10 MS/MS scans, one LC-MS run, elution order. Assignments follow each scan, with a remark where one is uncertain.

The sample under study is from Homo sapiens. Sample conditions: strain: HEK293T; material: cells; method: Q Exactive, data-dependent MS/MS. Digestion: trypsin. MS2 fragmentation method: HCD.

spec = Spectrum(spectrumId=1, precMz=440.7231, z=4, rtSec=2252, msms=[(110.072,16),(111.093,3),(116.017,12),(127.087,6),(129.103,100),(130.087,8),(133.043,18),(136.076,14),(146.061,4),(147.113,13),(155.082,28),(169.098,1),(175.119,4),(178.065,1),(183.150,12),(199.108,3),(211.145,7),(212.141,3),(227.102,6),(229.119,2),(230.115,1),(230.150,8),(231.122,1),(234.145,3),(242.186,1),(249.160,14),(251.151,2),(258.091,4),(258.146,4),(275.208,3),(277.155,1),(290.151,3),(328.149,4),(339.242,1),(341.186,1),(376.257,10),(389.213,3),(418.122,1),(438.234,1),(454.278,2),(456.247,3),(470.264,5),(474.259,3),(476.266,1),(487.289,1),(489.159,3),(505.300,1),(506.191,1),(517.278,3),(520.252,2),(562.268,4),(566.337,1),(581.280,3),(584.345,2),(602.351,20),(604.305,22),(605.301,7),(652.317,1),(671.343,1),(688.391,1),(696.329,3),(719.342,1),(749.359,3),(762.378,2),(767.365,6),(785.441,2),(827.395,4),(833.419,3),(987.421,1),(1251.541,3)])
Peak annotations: 147.113 is y1+, 275.208 is y2+, 376.257 is y3+, 505.300 is y4+, 602.351 is y5+, 762.378 is y6+, 833.419 is y7+, 129.103 is y1-H2O+, 130.087 is y1-NH3+, 487.289 is y4-H2O+, 584.345 is y5-H2O+, 251.151 is b2-H2O+, 133.043 is immonium C(cam)
Possible peptides:
1. (carb)-KPLKPC(cam)C(cam)AC(cam)PETKK (high)
Formula: C73H126N22O22S3
Matched intensity: 41%
Backbone bonds with an ion: 7 of 13
Source protein: Cytochrome c oxidase copper chaperone (COX17, Q14061)
Protein's organism: Homo sapiens
Observed mass: 1758.863 Da

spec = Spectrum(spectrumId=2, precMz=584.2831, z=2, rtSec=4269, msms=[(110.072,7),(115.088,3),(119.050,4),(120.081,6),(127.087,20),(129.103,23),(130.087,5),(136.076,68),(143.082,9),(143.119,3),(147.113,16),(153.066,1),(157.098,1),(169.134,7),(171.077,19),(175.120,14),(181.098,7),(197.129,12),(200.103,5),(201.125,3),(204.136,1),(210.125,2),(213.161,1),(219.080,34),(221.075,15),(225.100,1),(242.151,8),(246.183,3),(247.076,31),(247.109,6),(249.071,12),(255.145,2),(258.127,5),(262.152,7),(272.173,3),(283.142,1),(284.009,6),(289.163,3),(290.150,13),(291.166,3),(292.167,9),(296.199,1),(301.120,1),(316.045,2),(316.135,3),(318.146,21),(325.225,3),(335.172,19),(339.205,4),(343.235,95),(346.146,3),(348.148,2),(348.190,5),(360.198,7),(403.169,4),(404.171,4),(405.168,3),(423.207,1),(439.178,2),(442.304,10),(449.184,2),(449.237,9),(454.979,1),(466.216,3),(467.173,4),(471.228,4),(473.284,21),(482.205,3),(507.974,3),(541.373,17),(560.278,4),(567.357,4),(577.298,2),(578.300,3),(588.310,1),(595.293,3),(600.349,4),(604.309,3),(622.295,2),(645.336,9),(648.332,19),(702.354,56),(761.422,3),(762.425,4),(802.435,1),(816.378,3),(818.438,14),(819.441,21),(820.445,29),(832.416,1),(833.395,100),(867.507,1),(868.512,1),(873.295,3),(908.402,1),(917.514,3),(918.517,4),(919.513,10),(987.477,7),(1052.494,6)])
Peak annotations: 175.120 is y1+, 289.163 is y2+, 360.198 is y3+, 473.284 is y4+, 588.310 is y5+, 645.336 is y6+, 702.354 is y7+, 833.395 is y8+, 335.172 is b2+, 466.216 is b3+, 348.148 is b6++, 816.378 is y8-NH3+, 318.146 is b2-NH3+, 449.184 is b3-NH3+, 136.076 is immonium Y
Possible peptides:
1. (carb)-YKMGGDIANR (very high)
Formula: C48H78N16O16S
Matched intensity: 33%
Backbone bonds with an ion: 8 of 9
Source protein: Proliferation-associated protein 2G4 (PA2G4, Q9UQ80)
Protein's organism: Homo sapiens
Observed mass: 1166.552 Da

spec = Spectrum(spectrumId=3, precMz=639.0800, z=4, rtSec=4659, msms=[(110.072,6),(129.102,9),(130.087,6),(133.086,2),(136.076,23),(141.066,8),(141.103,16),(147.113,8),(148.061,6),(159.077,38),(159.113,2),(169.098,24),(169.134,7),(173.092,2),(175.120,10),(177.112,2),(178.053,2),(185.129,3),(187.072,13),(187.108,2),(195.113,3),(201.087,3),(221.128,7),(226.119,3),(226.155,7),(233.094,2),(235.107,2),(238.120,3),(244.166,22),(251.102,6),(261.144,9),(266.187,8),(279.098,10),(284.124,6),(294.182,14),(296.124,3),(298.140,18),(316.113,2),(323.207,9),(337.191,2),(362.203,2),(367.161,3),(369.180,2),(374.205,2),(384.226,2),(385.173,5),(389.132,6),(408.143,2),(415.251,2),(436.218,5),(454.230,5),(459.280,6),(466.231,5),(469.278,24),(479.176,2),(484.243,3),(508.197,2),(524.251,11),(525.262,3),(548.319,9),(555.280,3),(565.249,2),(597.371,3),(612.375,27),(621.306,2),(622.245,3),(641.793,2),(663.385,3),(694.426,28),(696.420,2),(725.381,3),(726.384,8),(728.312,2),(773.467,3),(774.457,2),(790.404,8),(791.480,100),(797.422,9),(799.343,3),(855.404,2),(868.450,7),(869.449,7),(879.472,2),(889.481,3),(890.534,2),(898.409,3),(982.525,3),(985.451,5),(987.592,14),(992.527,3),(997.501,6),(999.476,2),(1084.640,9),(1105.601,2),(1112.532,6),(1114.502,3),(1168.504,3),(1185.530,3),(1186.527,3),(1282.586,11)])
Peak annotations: 147.113 is y1+, 244.166 is y2+, 469.278 is y4+, 597.371 is y5+, 694.426 is y6+, 791.480 is y7+, 987.592 is y9+, 187.072 is b2+, 284.124 is b3+, 129.102 is y1-H2O+, 130.087 is y1-NH3+, 226.155 is y2-H2O+, 774.457 is y7-NH3+, 159.077 is a2+, 141.103 is AP-CO internal, 159.113 is SV-CO internal, 169.098 is AP internal, 173.092 is AE-CO internal, 187.108 is SV internal, 195.113 is PP internal, 201.087 is AE internal, 226.119 is PQ internal, 235.107 is AY internal, 294.182 is PPV internal, 298.140 is PAE internal, 323.207 is PPK internal, 369.180 is APAE internal, 385.173 is PAES internal, 484.243 is PAESV internal, 548.319 is PPKPQ internal, 555.280 is PAESVA internal, 110.072 is immonium H, 136.076 is immonium Y
Possible peptides:
1. DAPAESVAYHAQNNPPVPPKPQPK as its M+1 isotope (high)
Formula: C114H174N32O35
Matched intensity: 58%
Backbone bonds with an ion: 9 of 23
Source protein: Activity-dependent neuroprotector homeobox protein (ADNP, Q9H2P0)
Protein's organism: Homo sapiens
Observed mass: 2552.291 Da (M+1 peak)

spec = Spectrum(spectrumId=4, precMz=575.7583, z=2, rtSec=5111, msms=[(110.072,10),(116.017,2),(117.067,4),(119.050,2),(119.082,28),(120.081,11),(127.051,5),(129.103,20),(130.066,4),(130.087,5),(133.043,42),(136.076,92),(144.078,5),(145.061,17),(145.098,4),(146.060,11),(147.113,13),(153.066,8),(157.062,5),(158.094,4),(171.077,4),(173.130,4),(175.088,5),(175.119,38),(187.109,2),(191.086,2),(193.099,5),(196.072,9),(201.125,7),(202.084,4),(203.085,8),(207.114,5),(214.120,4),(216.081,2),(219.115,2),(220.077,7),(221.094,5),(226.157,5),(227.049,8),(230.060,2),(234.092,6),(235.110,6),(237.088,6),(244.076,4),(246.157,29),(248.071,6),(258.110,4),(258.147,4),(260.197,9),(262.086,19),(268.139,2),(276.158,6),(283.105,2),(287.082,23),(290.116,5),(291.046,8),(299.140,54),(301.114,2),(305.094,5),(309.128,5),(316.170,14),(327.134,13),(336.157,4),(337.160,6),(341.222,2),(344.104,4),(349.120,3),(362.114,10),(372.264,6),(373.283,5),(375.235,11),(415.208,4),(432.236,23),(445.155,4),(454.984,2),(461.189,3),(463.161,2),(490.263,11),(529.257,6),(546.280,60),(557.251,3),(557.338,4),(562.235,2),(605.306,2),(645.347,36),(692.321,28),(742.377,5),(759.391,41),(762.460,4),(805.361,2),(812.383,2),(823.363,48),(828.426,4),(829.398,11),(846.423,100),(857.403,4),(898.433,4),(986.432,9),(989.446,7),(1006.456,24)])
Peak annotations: 175.119 is y1+, 246.157 is y2+, 432.236 is y3+, 546.280 is y4+, 645.347 is y5+, 759.391 is y6+, 846.423 is y7+, 1006.456 is y8+, 145.061 is b1+, 305.094 is b2+, 158.094 is y1-NH3+, 415.208 is y3-NH3+, 529.257 is y4-NH3+, 829.398 is y7-NH3+, 287.082 is b2-H2O+, 117.067 is a1+, 344.104 is C(cam)SN-H2O internal, 362.114 is C(cam)SN internal, 133.043 is immonium C(cam)
Possible peptides:
1. (carb)-TC(cam)SNVNWAR (very high)
Formula: C46H71N17O16S
Matched intensity: 41%
Backbone bonds with an ion: 8 of 8
Source protein: Zinc finger Ran-binding domain-containing protein 2 (ZRANB2, O95218)
Protein's organism: Homo sapiens
Observed mass: 1149.502 Da

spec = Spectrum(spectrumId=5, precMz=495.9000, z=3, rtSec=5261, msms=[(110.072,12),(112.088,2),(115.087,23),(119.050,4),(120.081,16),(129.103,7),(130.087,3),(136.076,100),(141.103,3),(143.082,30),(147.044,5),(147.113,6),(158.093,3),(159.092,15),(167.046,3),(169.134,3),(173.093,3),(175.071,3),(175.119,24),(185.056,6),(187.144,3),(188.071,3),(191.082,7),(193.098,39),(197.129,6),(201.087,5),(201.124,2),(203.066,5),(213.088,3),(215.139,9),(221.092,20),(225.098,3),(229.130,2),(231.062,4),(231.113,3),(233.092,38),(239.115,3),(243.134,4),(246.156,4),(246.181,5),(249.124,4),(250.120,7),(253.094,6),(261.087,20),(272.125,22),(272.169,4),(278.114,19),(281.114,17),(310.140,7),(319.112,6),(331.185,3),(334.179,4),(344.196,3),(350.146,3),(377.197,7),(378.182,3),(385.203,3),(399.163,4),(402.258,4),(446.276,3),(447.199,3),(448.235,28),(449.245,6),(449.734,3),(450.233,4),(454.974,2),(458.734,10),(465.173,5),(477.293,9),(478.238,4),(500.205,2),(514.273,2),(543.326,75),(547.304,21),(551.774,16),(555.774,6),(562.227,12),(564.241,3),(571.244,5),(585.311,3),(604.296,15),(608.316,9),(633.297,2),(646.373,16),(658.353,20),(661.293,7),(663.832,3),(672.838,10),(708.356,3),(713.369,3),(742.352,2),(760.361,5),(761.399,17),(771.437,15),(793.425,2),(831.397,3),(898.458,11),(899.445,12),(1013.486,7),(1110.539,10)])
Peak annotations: 175.119 is y1+, 246.156 is y2+, 377.197 is y3+, 448.235 is y4+, 547.304 is y5+, 646.373 is y6+, 761.399 is y7+, 898.458 is y8+, 449.734 is y8++, 1013.486 is y9+, 1110.539 is y10+, 555.774 is y10++, 604.296 is y11++, 158.093 is y1-NH3+, 229.130 is y2-NH3+, 261.087 is b2-H2O+, 310.140 is N(deam)PP internal, 350.146 is PDH internal, 447.199 is PPDH internal, 465.173 is PDHD internal, 562.227 is PPDHD internal, 564.241 is PDHDV internal, 661.293 is PPDHDV internal, 110.072 is immonium H, 112.088 is immonium R-NH3, 136.076 is immonium Y
Possible peptides:
1. YN(deam)PPDHDVVAMAR (low)
2. YNPPDHDVVAMAR as its M+1 isotope (low)
Source protein: Bromodomain-containing protein 2 (BRD2, P25440)
Protein's organism: Homo sapiens
Observed mass: 1484.678 Da

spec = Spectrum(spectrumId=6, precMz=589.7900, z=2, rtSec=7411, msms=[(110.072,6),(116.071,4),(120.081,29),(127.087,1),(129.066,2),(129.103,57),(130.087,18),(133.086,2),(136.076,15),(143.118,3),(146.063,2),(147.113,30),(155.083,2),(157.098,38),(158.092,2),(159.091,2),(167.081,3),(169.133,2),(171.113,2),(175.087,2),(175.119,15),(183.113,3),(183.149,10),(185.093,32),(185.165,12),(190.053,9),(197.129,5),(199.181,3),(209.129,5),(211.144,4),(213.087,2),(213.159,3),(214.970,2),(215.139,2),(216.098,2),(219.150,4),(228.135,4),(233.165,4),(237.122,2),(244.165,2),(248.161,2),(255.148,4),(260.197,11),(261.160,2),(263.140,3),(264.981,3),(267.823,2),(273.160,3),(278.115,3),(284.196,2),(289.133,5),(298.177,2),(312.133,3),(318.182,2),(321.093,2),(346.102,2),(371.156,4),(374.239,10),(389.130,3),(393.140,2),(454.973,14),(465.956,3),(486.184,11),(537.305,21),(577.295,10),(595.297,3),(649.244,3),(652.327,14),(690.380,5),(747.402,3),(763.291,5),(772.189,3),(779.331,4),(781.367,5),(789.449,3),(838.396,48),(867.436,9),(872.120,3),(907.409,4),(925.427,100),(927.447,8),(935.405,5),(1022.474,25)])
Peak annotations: 147.113 is y1+, 260.197 is y2+, 374.239 is y3+, 537.305 is y4+, 652.327 is y5+, 781.367 is y6+, 838.396 is y7+, 925.427 is y8+, 1022.474 is y9+, 157.098 is b1+, 130.087 is y1-NH3+, 907.409 is y8-H2O+, 129.103 is a1+, 167.081 is PS-H2O internal, 185.093 is PS internal, 228.135 is NL internal, 278.115 is YN internal, 371.156 is PSGE internal, 389.130 is SGED internal, 393.140 is DYN internal, 486.184 is PSGED internal, 649.244 is PSGEDY internal, 136.076 is immonium Y
Possible peptides:
1. (carb)-LPSGEDYNLK (very high)
Formula: C51H79N13O19
Matched intensity: 63%
Backbone bonds with an ion: 9 of 9
Source protein: Protein SGT1 homolog (SUGT1, Q9Y2Z0)
Protein's organism: Homo sapiens
Observed mass: 1177.565 Da

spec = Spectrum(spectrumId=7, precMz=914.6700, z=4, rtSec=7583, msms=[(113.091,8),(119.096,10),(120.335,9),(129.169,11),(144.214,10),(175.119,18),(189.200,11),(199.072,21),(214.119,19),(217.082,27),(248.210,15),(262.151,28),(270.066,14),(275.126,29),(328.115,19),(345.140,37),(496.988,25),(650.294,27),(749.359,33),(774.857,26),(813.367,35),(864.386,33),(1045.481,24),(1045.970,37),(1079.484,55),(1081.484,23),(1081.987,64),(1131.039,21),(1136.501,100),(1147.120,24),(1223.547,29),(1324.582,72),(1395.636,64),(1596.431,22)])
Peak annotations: 175.119 is y1+, 262.151 is y2+, 650.294 is y5+, 749.359 is y6+, 864.386 is y7+, 1079.484 is y9+, 1136.501 is y10+, 1223.547 is y11+, 1324.582 is y12+, 1395.636 is y13+, 813.367 is b7+, 774.857 is b13++, 1045.481 is b18++, 199.072 is ES-H2O internal, 217.082 is ES internal, 345.140 is QES internal
Possible peptides:
1. FQQHSANPPHEFQPVESEAVATSGNTDVMQESR as its M+1 isotope (high)
Formula: C154H232N46O56S
Matched intensity: 63%
Backbone bonds with an ion: 13 of 32
Source protein: Microtubule-actin cross-linking factor 1, isoforms 6/7 (MACF1, O94854)
Protein's organism: Homo sapiens
Observed mass: 3654.651 Da (M+1 peak)

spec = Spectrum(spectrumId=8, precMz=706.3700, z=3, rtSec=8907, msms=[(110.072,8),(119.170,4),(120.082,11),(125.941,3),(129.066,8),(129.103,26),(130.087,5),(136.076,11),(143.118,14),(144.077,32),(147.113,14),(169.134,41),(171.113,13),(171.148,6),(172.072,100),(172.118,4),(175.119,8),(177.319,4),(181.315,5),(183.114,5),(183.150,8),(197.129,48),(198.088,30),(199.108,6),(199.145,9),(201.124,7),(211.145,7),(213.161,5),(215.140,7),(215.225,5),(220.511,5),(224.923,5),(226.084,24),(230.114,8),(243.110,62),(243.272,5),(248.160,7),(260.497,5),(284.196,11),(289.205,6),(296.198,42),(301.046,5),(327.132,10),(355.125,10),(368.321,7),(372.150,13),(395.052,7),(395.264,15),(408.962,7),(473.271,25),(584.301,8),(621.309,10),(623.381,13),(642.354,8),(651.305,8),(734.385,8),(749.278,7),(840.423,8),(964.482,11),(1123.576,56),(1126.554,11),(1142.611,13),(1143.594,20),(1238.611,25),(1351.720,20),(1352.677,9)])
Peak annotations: 147.113 is y1+, 248.160 is y2+, 473.271 is y4+, 840.423 is y7+, 1123.576 is y10+, 1238.611 is y11+, 172.072 is b1+, 243.110 is b2+, 372.150 is b3+, 129.103 is y1-H2O+, 130.087 is y1-NH3+, 584.301 is y5-H2O+, 226.084 is b2-NH3+, 355.125 is b3-NH3+, 144.077 is a1+, 169.134 is PV-CO internal, 171.148 is VV-CO internal, 197.129 is PV internal, 199.145 is VV internal, 213.161 is VL internal, 230.114 is QT internal, 296.198 is PVV internal, 395.264 is PVVV internal, 623.381 is PVVVLD internal, 110.072 is immonium H
Possible peptides:
1. (carb)-QAEPVVVLDPVSTHEPQTK (very high)
Formula: C92H149N25O32
Matched intensity: 63%
Backbone bonds with an ion: 9 of 18
Source protein: Shootin-1 (SHTN1, A0MZ66)
Protein's organism: Homo sapiens
Observed mass: 2116.088 Da

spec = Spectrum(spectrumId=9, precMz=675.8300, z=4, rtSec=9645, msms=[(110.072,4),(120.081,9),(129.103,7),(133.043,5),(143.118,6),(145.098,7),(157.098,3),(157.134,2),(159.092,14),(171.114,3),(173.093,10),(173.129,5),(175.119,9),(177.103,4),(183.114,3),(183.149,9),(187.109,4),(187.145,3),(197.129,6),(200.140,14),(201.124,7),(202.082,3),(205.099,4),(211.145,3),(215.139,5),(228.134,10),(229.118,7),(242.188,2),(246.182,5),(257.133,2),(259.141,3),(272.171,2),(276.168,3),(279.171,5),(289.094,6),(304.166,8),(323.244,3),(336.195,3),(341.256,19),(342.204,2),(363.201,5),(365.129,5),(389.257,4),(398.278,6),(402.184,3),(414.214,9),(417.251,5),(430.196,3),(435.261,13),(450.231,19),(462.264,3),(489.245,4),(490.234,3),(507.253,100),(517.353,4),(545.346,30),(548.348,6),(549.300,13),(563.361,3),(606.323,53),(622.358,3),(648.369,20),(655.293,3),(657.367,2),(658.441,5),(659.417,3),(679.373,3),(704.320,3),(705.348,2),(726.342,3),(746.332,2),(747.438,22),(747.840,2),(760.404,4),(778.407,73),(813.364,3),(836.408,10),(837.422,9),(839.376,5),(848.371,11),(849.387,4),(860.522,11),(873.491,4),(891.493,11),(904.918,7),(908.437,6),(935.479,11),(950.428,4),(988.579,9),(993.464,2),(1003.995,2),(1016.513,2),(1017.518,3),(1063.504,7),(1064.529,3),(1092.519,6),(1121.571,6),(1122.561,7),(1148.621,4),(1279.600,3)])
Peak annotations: 175.119 is y1+, 276.168 is y2+, 363.201 is y3+, 450.231 is y4+, 507.253 is y5+, 606.323 is y6+, 778.407 is y8+, 891.493 is y9+, 229.118 is b2+, 342.204 is b3+, 813.364 is b7+, 950.428 is b8+, 1063.504 is b9+, 704.320 is b12++, 747.840 is b13++, 848.371 is b15++, 904.918 is b16++, 259.141 is y2-NH3+, 489.245 is y5-H2O+, 490.234 is y5-NH3+, 760.404 is y8-H2O+, 873.491 is y9-H2O+, 935.479 is y18-NH3++, 839.376 is b15-H2O++, 201.124 is a2+, 129.103 is VG-CO internal, 143.118 is AV-CO internal, 145.098 is TA-CO internal, 157.098 is VG internal, 171.114 is AV internal, 173.093 is TA internal, 187.145 is LT-CO internal, 197.129 is LT-H2O internal, 200.140 is NL-CO internal, 202.082 is SN internal, 215.139 is LT internal, 228.134 is NL internal, 110.072 is immonium H, 133.043 is immonium C(cam)
Possible peptides:
1. LDLSHC(cam)SHLTDQSSNLLTAVGSSTR as its M+1 isotope (low)
2. LDLSHC(cam)SHLTDQSSN(deam)LLTAVGSSTR (very low)
Source protein: Lysine-specific demethylase 2A (KDM2A, Q9Y2K7)
Protein's organism: Homo sapiens
Observed mass: 2699.291 Da (M+1 peak)

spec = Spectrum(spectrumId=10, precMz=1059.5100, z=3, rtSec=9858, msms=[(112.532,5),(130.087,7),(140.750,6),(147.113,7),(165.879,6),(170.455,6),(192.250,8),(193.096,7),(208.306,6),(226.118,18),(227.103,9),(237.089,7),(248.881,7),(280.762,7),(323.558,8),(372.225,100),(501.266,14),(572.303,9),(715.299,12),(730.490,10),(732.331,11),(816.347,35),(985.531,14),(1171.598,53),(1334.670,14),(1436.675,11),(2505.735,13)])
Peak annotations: 147.113 is y1+, 372.225 is y3+, 501.266 is y4+, 572.303 is y5+, 985.531 is y9+, 1171.598 is y11+, 1334.670 is y12+, 715.299 is b7+, 816.347 is b8+, 130.087 is y1-NH3+, 226.118 is PQ internal, 227.103 is PE internal
Possible peptides:
1. TAQQNGDTPEAQGLDITTYGESNLVAEPQK as its M+1 isotope (high)
Formula: C133H211N37O53
Matched intensity: 71%
Backbone bonds with an ion: 9 of 29
Source protein: Condensin complex subunit 2 (NCAPH, Q15003)
Protein's organism: Homo sapiens
Observed mass: 3175.508 Da (M+1 peak)